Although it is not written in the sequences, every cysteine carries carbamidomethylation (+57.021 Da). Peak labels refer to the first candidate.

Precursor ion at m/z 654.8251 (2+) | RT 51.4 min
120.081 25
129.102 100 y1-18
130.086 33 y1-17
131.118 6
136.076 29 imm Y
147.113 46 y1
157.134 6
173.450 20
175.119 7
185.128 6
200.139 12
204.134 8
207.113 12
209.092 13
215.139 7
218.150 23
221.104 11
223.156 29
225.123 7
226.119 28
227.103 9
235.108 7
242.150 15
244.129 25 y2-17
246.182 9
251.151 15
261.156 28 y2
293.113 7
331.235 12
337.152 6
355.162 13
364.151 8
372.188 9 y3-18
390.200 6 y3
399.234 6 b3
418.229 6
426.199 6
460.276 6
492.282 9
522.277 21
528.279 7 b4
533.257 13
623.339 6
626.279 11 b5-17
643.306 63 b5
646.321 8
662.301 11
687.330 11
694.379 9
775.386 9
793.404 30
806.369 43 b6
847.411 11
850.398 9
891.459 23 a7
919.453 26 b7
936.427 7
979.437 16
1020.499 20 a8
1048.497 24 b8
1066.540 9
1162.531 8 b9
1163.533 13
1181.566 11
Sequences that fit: {"RIEEDYLENK": "near certain, 99%"}
PTMs: none; Elemental formula: C56H89N15O21; Mass error: -0.1 ppm; Bonds covered: 7 of 9; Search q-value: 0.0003; Protein: Polysaccharide deacetylase (HMPREF0397_2065, D5RFT0); Position in protein: 274-283; Taxon: Fusobacterium nucleatum; Neutral mass: 1307.636 Da; Order taken from the database: R1-E3
Probable second peptide in the scan: KDEGSVAYEIAK [z=2] - 218.15 is y2 | 331.24 is y3 | 460.28 is y4 | 623.34 is y5 | 687.33 is b7 | 694.38 is y6 | 850.40 is b8 | 979.44 is b9 | 1066.54 is y10 | 1181.57 is y11

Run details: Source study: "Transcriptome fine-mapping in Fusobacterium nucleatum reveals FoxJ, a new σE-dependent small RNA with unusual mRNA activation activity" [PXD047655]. The sample originates from Fusobacterium nucleatum subsp. nucleatum ATCC 23726. The proteins underwent trypsin digestion. The peptide ions were fragmented by HCD; the mass spectrometer was Orbitrap Fusion.